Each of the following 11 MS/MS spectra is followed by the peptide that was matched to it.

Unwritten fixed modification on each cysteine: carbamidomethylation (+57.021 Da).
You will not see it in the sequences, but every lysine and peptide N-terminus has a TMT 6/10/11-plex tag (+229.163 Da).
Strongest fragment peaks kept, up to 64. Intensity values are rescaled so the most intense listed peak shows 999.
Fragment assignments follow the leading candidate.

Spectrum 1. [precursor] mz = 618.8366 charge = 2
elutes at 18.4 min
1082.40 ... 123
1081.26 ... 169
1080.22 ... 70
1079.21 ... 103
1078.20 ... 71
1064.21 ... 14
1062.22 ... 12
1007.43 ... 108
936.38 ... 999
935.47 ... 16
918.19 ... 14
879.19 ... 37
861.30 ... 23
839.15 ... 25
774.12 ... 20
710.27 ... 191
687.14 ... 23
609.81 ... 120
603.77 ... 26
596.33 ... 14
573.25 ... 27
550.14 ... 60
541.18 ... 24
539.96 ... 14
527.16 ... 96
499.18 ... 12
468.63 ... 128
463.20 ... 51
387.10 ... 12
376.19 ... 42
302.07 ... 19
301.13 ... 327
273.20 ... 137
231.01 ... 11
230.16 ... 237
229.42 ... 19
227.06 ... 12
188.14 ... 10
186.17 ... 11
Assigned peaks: 376.19 is y1 +K; 463.20 is y2 +S; 550.14 is y3 +S; 710.27 is y4 +C; 936.38 is y6 +PE; 468.63 is y6++; 301.13 is b1 +A; 527.16 is b3 +PE; 687.14 is b4 +C; 861.30 is b6 +SS; 273.20 is a1; 499.18 is a3; 609.81 is precursor-H2O++
Sequence: APECSSK
Match probability: 99%
Also possible: nothing close

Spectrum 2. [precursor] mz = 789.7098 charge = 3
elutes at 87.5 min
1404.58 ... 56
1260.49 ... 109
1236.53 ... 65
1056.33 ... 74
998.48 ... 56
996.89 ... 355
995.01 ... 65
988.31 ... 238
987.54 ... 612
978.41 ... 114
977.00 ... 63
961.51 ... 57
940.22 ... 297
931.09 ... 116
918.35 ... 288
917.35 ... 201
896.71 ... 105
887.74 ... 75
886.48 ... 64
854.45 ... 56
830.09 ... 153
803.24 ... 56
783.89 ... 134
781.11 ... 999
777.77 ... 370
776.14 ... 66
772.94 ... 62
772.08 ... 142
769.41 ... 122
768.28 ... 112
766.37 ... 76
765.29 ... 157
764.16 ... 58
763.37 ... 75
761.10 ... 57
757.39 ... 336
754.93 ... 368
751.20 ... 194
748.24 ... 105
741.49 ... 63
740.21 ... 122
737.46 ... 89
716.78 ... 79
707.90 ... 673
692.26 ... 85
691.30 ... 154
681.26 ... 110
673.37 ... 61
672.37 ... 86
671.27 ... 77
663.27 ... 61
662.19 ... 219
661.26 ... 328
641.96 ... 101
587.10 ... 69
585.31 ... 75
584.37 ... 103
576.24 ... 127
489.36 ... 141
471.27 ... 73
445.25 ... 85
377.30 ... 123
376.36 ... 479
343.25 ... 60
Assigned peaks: 376.36 is y1 +K; 489.36 is y2 +I; 576.24 is y3 +S; 691.30 is y4 +D; 854.45 is y5 +Y; 998.48 is y7 +GS; 587.10 is y9++ +SS; 716.78 is y11++ +PY; 765.29 is y12++ +P; 445.25 is b2 +NT; 671.27 is b4 +PE; 641.96 is b9++; 896.71 is b14++; 940.22 is b15++ +S; 996.89 is b16++ +I; 740.21 is b5-H3PO4; 917.35 is b6-H2O; 918.35 is b6-NH3; 748.24 is b12-H2O++; 830.09 is b13-H2O++; 931.09 is b15-H2O++; 987.54 is b16-H2O++; 783.89 is precursor-H2O+++; 377.30 is y1 M+1; 692.26 is y4 M+1
Sequence: NTPES[Phospho]PPYSSGSYDSIK
Match probability: 85%
Also possible: NT[Phospho]PESPPYSSGSYDSIK, 10%
These differ only in where the modification sits.

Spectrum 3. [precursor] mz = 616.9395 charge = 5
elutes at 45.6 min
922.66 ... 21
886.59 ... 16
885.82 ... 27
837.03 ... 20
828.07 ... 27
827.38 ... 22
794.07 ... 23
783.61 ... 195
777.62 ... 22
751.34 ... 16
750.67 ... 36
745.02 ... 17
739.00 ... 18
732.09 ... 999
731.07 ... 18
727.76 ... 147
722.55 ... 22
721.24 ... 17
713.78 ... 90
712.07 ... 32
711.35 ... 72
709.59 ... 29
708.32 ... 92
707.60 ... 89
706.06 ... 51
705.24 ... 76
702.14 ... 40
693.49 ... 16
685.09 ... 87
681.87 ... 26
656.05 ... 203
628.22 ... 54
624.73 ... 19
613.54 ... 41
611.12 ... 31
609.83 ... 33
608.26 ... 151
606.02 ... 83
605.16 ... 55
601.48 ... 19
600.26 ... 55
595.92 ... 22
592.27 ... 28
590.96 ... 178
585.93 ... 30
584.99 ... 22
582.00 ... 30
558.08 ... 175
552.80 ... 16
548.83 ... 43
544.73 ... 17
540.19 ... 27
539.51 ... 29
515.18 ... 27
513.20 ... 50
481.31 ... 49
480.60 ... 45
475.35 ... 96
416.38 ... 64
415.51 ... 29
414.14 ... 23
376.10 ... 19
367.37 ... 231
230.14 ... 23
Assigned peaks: 367.37 is y2++ +KK; 475.35 is y4++ +TD; 656.05 is y7++ +TME; 558.08 is b10+++; 590.96 is b11+++ +V; 783.61 is b16+++
Sequence: DKEEQRPSNEVTMETDKK
Match probability: 99%
Also possible: nothing close

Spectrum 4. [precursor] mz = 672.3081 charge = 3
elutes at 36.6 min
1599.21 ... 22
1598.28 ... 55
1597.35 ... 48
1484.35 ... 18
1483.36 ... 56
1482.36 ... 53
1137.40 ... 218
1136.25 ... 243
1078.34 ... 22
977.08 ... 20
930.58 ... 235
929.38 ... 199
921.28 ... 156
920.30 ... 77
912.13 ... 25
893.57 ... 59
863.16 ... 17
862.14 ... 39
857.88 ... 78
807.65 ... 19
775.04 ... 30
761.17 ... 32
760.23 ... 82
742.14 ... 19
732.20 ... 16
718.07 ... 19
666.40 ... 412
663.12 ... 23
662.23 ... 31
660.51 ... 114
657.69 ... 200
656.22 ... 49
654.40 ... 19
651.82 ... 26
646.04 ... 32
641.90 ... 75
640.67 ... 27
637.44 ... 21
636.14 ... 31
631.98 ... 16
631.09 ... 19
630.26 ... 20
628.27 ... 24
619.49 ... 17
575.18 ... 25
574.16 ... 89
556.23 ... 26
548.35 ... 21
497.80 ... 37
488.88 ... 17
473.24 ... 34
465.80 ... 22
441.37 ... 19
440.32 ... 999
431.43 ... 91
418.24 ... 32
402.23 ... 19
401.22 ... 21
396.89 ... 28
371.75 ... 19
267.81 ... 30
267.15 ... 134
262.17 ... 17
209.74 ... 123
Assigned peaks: 418.24 is y3 +SRR; 209.74 is y3++; 267.15 is y4++ +D; 440.32 is y8++; 497.80 is y9++ +D; 548.35 is y10++ +T; 628.27 is y11++ +C; 857.88 is y15++; 473.24 is b3 +ATA; 574.16 is b4 +T; 760.23 is b5 +W; 920.30 is b6 +C; 1136.25 is b8 +TD; 640.67 is b10++ +SG; 1482.36 is b12 +SD; 1597.35 is b13 +D; 921.28 is b15++ +SR; 775.04 is y7-NH3; 862.14 is y8-NH3; 1078.34 is y10-NH3; 556.23 is b4-H2O; 431.43 is y8-H2O++ or y8-NH3++; 666.40 is precursor-H2O+++; 575.18 is b4 M+1; 761.17 is b5 M+1; 863.16 is y8-NH3 M+1; 1137.40 is b8 M+1; 1483.36 is b12 M+1; 1598.28 is b13 M+1
Sequence: ATATWCTDSGSDDSRR
Match probability: 99%
Also possible: nothing close

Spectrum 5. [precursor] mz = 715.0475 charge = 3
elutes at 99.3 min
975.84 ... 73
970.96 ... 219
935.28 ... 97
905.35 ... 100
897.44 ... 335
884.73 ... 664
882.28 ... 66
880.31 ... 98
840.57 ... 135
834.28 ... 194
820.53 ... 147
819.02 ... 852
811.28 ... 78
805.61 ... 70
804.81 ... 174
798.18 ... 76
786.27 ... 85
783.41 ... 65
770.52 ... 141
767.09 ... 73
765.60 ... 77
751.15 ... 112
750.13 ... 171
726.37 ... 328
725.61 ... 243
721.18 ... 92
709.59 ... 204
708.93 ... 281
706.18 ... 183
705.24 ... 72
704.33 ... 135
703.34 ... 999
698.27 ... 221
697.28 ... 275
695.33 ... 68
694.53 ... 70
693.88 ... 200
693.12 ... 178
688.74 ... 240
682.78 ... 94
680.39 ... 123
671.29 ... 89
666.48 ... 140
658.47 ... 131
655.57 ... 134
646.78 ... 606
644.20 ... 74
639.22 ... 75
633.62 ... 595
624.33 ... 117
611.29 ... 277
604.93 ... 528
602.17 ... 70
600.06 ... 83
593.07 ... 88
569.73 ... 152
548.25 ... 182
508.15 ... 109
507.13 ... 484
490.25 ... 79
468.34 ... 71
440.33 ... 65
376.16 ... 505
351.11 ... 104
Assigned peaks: 376.16 is y1 +K; 507.13 is y2 +M; 693.12 is y3 +W; 750.13 is y4 +G; 935.28 is y6 +GQ; 468.34 is y6++; 548.25 is b7++; 604.93 is b8++ +L; 633.62 is b9++ +G; 697.28 is b10++ +Q; 726.37 is b11++ +G; 819.02 is b12++ +W; 884.73 is b13++ +M; 624.33 is b9-H2O++; 708.93 is precursor-H2O+++; 508.15 is y2 M+1
Sequence: SIPYEEFLGQGWMK
Match probability: 90%
Also possible: nothing close

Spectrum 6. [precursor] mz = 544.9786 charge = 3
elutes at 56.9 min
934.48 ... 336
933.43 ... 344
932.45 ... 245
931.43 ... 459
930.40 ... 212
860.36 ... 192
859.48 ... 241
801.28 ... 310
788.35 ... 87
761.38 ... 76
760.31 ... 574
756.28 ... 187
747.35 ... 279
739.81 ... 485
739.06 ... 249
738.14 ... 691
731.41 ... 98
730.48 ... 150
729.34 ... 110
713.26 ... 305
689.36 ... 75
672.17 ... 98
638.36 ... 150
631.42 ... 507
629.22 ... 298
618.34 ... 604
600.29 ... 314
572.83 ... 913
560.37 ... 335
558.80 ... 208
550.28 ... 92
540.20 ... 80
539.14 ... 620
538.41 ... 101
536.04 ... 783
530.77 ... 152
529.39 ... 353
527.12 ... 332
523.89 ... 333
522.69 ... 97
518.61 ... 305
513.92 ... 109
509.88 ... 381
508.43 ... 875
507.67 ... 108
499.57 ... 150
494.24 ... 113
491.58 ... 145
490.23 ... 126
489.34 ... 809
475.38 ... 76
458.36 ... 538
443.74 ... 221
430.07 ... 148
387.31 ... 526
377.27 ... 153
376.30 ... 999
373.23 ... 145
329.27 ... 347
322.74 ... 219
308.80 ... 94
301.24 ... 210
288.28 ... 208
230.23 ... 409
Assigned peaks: 376.30 is y1 +K; 489.34 is y2 +L; 618.34 is y3 +E; 747.35 is y4 +E; 322.74 is b3++ +REE; 387.31 is b4++ +E; 443.74 is b5++ +L; 508.43 is b6++ +E; 572.83 is b7++ +E; 629.22 is b8++ +L; 539.14 is precursor-H2O+++; 377.27 is y1 M+1; 490.23 is y2 M+1
Sequence: REEELEELK
Match probability: 99%
Also possible: nothing close

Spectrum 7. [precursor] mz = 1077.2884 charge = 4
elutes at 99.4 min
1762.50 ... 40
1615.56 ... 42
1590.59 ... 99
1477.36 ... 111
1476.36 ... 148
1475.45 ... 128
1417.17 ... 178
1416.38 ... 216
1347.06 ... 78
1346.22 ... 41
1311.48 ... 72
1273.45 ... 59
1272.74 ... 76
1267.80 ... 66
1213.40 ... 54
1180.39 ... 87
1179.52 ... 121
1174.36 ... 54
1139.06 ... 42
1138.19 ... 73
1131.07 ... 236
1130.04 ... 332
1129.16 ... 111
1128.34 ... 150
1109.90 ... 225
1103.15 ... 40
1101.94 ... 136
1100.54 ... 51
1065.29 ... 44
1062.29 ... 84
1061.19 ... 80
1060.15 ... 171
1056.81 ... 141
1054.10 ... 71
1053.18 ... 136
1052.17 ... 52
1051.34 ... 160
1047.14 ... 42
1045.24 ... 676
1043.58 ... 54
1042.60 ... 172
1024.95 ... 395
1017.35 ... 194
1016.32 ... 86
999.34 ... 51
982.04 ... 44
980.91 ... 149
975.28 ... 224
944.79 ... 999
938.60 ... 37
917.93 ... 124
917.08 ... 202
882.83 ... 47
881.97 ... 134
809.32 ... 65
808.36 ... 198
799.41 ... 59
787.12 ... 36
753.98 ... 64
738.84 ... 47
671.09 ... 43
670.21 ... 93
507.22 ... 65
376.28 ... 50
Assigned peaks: 376.28 is y1 +K; 507.22 is y2 +M; 670.21 is y3 +Y; 799.41 is y4 +E; 1475.45 is y10; 917.08 is y11++ +K; 980.91 is y12++ +Q; 1045.24 is y14++ +GA; 1101.94 is y15++ +I; 1130.04 is y16++ +G; 753.98 is y16+++; 1179.52 is y17++ +V; 1272.74 is y18++ +W; 1346.22 is y19++ +F; 1060.15 is y23+++; 999.34 is b7; 1128.34 is b8 +E; 808.36 is b12++; 881.97 is b13++ +F; 1024.95 is b15++ +WV; 1053.18 is b16++ +G; 1109.90 is b17++ +I; 1138.19 is b18++ +G; 1416.38 is b21++ +AQK; 671.09 is y3 M+1; 1129.16 is b8 M+1
Sequence: QVINEGEEPENFFWVGIGAQKPYDDDAEYMK
Match probability: 99%
Also possible: nothing close

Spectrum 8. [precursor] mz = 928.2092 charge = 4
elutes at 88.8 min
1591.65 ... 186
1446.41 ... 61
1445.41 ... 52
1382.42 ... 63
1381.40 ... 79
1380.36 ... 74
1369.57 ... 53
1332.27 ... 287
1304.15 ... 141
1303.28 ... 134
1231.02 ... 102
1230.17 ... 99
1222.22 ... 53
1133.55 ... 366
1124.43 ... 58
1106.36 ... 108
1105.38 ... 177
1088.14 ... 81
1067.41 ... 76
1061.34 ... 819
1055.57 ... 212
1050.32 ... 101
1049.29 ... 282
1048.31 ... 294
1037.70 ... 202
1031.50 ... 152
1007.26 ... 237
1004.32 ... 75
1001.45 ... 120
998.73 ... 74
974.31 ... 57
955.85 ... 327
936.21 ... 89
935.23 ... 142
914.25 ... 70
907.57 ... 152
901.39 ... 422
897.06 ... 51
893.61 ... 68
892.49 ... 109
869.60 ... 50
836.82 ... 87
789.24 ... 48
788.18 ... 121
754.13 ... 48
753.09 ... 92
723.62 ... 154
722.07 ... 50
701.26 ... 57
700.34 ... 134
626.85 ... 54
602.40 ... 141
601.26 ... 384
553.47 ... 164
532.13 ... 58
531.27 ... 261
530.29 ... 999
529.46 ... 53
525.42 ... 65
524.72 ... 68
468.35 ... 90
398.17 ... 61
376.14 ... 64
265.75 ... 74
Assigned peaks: 376.14 is y1 +K; 530.29 is y3 +PG; 265.75 is y3++; 601.26 is y4 +A; 700.34 is y5 +V; 974.31 is y7 +NC; 955.85 is y15++; 1133.55 is y18++ +PEE; 1303.28 is y21++ +PEN; 788.18 is b6; 935.23 is b7 +F; 468.35 is b7++; 1048.31 is b8 +L; 1105.38 is b9 +G; 1445.41 is b12 +PEN; 901.39 is b15++ +PEE; 1230.17 is b21++; 531.27 is y3 M+1; 602.40 is y4 M+1; 701.26 is y5 M+1; 789.24 is b6 M+1; 936.21 is b7 M+1; 1106.36 is b9 M+1
Sequence: NSSAQAFLGPENPEEPYLDGINYNCVAPGK
Match probability: 90%
Also possible: nothing close

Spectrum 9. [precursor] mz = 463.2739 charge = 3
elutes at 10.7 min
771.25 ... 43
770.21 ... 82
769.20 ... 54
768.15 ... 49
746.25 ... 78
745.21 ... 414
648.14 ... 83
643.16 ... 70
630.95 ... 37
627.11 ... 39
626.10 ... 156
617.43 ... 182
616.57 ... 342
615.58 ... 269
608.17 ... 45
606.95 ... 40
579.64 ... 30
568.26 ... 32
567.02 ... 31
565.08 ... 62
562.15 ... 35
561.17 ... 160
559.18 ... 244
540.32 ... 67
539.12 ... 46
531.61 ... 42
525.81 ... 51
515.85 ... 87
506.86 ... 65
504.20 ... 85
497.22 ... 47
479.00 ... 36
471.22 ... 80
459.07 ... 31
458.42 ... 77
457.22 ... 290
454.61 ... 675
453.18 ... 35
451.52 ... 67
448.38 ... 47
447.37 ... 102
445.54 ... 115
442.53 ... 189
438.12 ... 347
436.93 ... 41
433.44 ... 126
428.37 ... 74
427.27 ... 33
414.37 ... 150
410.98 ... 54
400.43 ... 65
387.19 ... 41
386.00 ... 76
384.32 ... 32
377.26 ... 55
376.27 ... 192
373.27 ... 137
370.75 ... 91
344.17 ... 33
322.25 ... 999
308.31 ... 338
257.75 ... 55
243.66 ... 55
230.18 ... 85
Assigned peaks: 376.27 is y1 +K; 447.37 is y2 +A; 504.20 is y3 +G; 561.17 is y4 +G; 648.14 is y5 +S; 745.21 is y6 +P; 373.27 is y6++; 438.12 is y7++ +E; 386.00 is b1 +R; 643.16 is b4 +GAE; 322.25 is b4++; 370.75 is b5++ +P; 414.37 is b6++ +S; 442.53 is b7++ +G; 471.22 is b8++ +G; 457.22 is precursor-H2O+++; 377.26 is y1 M+1; 562.15 is y4 M+1; 746.25 is y6 M+1
Sequence: RGAEPSGGAK
Match probability: 99%
Also possible: nothing close

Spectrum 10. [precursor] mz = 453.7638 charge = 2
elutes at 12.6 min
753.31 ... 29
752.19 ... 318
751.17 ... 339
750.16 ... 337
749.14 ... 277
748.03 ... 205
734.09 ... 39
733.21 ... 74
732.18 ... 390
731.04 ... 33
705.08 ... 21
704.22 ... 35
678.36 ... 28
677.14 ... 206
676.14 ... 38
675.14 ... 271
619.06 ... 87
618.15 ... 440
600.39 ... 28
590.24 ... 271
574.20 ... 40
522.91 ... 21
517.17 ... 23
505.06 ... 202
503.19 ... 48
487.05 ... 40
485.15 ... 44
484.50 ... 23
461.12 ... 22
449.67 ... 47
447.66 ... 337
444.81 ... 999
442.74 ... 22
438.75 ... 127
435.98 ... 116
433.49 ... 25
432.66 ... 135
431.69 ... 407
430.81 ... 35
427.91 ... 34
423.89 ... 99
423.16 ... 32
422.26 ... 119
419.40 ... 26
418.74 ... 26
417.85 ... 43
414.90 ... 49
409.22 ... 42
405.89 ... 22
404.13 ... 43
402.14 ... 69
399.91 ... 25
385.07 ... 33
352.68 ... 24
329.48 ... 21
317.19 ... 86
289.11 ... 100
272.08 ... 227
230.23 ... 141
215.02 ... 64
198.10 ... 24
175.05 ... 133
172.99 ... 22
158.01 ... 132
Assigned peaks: 175.05 is y1 +R; 402.14 is y4 +LGG; 503.19 is y5 +T; 590.24 is y6 +S; 317.19 is b1 +S; 404.13 is b2 +S; 505.06 is b3 +T; 618.15 is b4 +L; 675.14 is b5 +G; 732.18 is b6 +G; 158.01 is y1-NH3; 215.02 is y2-NH3; 272.08 is y3-NH3; 385.07 is y4-NH3; 485.15 is y5-H2O; 487.05 is b3-H2O; 289.11 is y3 or a1; 444.81 is precursor-H2O++; 619.06 is b4 M+1; 676.14 is b5 M+1; 733.21 is b6 M+1
Sequence: SSTLGGR
Match probability: 98%
Also possible: nothing close

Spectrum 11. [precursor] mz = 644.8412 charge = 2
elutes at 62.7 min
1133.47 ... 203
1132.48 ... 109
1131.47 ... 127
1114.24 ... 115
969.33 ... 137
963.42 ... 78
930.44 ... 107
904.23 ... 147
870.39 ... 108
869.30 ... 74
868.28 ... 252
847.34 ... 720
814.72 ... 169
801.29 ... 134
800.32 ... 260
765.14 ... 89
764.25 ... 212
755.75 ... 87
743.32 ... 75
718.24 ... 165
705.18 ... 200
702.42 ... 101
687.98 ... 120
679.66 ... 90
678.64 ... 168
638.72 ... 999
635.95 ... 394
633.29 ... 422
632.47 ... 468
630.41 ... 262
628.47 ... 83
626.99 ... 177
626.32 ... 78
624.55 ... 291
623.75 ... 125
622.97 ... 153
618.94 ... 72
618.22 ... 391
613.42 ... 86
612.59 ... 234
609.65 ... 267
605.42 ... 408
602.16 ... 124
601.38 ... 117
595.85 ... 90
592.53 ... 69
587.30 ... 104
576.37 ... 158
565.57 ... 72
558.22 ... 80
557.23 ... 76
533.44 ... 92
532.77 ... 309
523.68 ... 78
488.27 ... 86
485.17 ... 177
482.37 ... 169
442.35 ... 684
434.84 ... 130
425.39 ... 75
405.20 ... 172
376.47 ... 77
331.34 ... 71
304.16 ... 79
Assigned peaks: 442.35 is y4; 702.42 is y6 +ME; 930.44 is y8 +EV; 488.27 is b2 +EE; 587.30 is b3 +V; 718.24 is b4 +M; 847.34 is b5 +E; 904.23 is b6 +G; 425.39 is y4-NH3; 331.34 is a1; 635.95 is precursor-H2O++
Sequence: EEVMEGPLR
Match probability: 99%
Also possible: nothing close

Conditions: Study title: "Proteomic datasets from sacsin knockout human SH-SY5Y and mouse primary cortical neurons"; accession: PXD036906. Sample source (organism): Mus musculus. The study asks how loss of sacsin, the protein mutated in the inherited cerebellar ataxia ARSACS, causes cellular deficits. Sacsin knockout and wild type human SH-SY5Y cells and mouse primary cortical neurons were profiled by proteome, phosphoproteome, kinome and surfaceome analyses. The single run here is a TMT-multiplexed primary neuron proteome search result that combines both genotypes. Proteins were digested with trypsin. Fragmentation = CID. The fragment scans are low resolution (about ±0.5 m/z).